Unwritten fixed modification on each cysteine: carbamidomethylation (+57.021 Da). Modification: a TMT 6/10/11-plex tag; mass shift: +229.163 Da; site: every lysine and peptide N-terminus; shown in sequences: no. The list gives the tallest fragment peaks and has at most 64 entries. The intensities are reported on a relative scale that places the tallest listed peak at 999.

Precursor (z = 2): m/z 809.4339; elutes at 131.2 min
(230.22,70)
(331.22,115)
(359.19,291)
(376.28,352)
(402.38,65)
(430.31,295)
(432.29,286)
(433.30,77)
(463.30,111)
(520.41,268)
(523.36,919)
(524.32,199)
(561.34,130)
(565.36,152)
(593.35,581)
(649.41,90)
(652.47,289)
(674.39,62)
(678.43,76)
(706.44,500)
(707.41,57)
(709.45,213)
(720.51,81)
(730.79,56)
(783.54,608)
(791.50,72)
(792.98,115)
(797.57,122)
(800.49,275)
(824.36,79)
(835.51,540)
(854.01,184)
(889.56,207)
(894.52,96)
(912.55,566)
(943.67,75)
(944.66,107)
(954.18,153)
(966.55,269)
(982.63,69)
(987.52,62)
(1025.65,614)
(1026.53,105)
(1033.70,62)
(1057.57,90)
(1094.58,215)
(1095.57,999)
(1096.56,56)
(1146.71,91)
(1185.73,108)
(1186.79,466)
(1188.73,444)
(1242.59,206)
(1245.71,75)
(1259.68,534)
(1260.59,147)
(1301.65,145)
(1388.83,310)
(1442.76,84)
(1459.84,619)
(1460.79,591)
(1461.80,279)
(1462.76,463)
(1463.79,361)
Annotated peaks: b7 (1095.57) | y2 (523.36) | y6 (1025.65) | y4 (783.54) | b3 (593.35) | y5 (912.55) | b5 (835.51) | y8 (1259.68) | b4 (706.44) | y7 (1188.73) | y1 (376.28) | b2 (430.31) | b1 (359.19) | y3 (652.47) | precursor-H2O++ (800.49) | b6 (966.55) | b8 (1242.59) | y2 isotope (524.32) | a3 (565.36) | y8 isotope (1260.59) | a1 (331.22) | y6 isotope (1026.53) | y5-H2O (894.52) | a4 (678.43) | a2 (402.38) | b4 isotope (707.41) | b7 isotope (1096.56)
Peptide call: EAYLEMEFK
P(correct): 0.99
PTMs: only the fixed ones
Molecular formula: C69[13C]8H118N12[15N]2O21S
Precursor mass error: +0.4 ppm
Protein match: Zinc finger protein 638 (ZNF638, Q14966)
Protein's organism: Homo sapiens
Order taken from the database: none

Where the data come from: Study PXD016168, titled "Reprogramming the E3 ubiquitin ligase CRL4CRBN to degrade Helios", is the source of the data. The origin of the sample is Homo sapiens. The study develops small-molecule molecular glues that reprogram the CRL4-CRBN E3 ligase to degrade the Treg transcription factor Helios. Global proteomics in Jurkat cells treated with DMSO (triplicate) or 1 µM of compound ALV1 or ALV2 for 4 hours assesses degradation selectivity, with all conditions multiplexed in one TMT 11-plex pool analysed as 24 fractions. Sample details: run type: fraction series; strain: Jurkat; material: cells; health: T-cell acute lymphoblastic leukemia cell line; time: 4 hours; tmt channels: vehicle (DMSO) x3, ALV1 1 µM, ALV2 1 µM; fraction: 23. Digestion was done with trypsin. Fragmentation: CID; instrument: Orbitrap Fusion Lumos. Fragment masses are of low resolution, good to about 0.5 m/z.